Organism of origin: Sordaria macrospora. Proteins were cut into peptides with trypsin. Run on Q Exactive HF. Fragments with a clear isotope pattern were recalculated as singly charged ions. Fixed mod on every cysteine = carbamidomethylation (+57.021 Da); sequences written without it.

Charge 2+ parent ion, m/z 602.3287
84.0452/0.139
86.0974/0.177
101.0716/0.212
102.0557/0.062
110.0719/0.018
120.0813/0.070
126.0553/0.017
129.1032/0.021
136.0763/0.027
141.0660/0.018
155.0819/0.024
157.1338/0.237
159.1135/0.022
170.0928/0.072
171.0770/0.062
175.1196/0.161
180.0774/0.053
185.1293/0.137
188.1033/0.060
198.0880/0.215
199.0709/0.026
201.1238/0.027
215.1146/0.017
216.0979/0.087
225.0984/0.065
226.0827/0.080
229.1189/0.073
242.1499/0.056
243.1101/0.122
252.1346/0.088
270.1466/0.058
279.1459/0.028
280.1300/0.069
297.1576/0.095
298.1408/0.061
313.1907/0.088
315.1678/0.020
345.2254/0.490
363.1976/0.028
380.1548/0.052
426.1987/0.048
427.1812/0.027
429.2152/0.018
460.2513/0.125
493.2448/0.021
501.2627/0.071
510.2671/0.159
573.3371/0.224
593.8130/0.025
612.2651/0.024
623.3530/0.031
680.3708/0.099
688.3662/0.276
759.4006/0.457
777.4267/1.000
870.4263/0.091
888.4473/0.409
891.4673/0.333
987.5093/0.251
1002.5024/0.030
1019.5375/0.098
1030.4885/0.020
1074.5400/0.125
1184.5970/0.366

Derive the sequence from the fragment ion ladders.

With a charge of 2+, the precursor at m/z 602.3287 amounts to 1202.643 Da as a neutral molecule.

y series, read from the C-terminus, starting from water plus a proton (19.018):
y1 175.1196: +156.1018 = R
y3 363.1976: +188.0780 = a gap that may be G + M, or S + T (this step gives no order)
y4 510.2671: +147.0695 = F
y5 623.3530: +113.0859 = L/I
y6 680.3708: +57.0178 = G
y7 777.4267: +97.0559 = P
y8 891.4673: +114.0406 = N
y9 1019.5375: +128.0702 = Q
Delta mass, final y ion to intact peptide (MH+): 184.11 = a gap that may be A + L/I (this step gives no order)

For the b series, read from the N-terminus and start from a proton (1.007):
b2 185.1293: +184.1220 = a gap that may be A + L/I (this step gives no order)
b3 313.1907: +128.0614 = Q

That gives <184.1220>QNPGLF<188.0780>R; these steps do not settle the rest. Read L as L or I.

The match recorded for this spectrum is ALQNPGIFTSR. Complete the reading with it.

184.1220 = AL (calculated 184.121)
188.0780 = TS (calculated 188.080)
The peptide's calculated mass is 1202.641 Da.

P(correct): 99%
Fragment matches: 84.0452 imm. Q-NH3 | 86.0974 imm. L/I | 101.0716 imm. Q | 120.0813 imm. F | 155.0819 int. PG | 157.1338 a2 | 175.1196 y1 | 185.1293 b2 | 215.1146 int. QN-CO | 242.1499 int. LQ | 243.1101 int. QN | 313.1907 b3 | 363.1976 y3 | 493.2448 y4-NH3 | 501.2627 y9-H2O++ | 510.2671 y4 | 593.8130 parent-NH3++ | 623.3530 y5 | 680.3708 y6 | 777.4267 y7 | 891.4673 y8 | 1002.5024 y9-NH3 | 1019.5375 y9